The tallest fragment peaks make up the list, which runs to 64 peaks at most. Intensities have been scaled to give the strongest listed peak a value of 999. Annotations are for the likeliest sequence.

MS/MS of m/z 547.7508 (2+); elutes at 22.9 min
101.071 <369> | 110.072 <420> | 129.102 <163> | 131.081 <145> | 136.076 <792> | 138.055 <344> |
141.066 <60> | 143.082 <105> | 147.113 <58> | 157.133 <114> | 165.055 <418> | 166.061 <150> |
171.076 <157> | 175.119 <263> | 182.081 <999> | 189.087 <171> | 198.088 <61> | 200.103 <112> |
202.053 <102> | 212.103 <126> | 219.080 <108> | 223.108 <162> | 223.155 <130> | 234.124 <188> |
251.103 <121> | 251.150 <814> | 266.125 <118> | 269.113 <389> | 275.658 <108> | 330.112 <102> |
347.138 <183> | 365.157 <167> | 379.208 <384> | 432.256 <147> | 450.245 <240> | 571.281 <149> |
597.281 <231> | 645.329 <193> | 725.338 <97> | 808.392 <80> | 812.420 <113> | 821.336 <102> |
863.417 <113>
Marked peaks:
- y1 +Y, 182.08
- y2 +S, 269.11
- b2 +LH, 251.15
- b3 +Q, 379.21
- b4 +A, 450.25
- b5 +M(ox), 597.28
- b6 +Q, 725.34
- y2-H2O, 251.10
- a2, 223.16
- TS-H2O internal, 171.08
- TS internal, 189.09
- QA internal, 200.10
- AM(ox) internal, 219.08
- HQ internal, 266.13
- QAM(ox) internal, 347.14
- Q immonium, 101.07
- H immonium, 110.07
- Y immonium, 136.08
Proposed peptides:
#1 LHQAM(ox)QTSY (prob. 0.99)
Modifications: oxidation on M5; Formula: C46H71N13O16S; Monoisotopic mass: 1093.4862 Da; Precursor mass error: +0.7 ppm; Matched intensity: 61%; Cleavages seen: 7 of 8; Peptide ends: one end was not made by the enzyme; Residues the ladder does not order: L1-H2

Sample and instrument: Sample source (organism): Synechococcus elongatus PCC 7942 = FACHB-805. The sample: strain: PCC 7942; material: isolated thylakoid membranes; genotype: wild type; medium: BG11; treatment: growth light (40 µmol photons m-2 s-1); time: 14 days. Protease: trypsin. Mass spectrometer: Q Exactive.